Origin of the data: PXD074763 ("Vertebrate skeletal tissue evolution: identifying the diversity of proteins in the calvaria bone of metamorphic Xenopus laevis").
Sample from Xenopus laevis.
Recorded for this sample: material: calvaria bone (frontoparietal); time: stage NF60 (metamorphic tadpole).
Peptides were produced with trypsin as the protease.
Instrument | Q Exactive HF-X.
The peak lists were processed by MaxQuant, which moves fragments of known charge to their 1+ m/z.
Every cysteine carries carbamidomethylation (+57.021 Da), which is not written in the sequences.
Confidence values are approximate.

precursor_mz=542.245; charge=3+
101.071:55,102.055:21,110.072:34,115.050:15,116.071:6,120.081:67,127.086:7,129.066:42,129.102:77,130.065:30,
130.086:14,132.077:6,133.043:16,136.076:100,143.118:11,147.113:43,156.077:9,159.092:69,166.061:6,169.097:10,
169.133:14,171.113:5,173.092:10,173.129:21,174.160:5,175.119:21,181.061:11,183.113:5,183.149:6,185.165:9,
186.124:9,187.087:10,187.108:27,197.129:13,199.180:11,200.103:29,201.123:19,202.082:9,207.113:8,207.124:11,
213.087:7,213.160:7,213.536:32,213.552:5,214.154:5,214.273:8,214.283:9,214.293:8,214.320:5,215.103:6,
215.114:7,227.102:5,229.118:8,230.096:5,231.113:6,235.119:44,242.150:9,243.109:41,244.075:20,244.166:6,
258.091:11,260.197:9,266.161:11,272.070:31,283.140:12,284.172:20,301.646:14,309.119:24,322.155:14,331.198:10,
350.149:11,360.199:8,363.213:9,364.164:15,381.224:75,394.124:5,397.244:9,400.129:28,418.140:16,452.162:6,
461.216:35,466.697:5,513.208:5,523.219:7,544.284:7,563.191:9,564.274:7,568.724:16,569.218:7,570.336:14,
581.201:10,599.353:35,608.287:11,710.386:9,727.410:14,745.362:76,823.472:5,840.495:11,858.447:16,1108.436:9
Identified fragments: 147.11 y1; 284.17 y2; 381.22 y3; 544.28 y4; 745.36 y6; 858.45 y7; 418.14 b3; 581.20 b4; 129.10 y1-H2O; 130.09 y1-NH3; 266.16 y2-H2O; 363.21 y3-H2O; 272.07 b2-H2O; 400.13 b3-H2O; 563.19 b4-H2O; 102.06 a1; 452.16 int CQY; 101.07 Q immonium; 110.07 H immonium; 133.04 C(cam) immonium; 136.08 Y immonium; 159.09 W immonium
Top hit: ECQYWISNYPHK, confident
Modified residues: only the fixed ones; Chemical formula: C74H101N19O21S; Bonds covered: 8 of 11; Observed mass: 1623.713 Da; Residues the ladder does not order: E1-Q3, S7-N8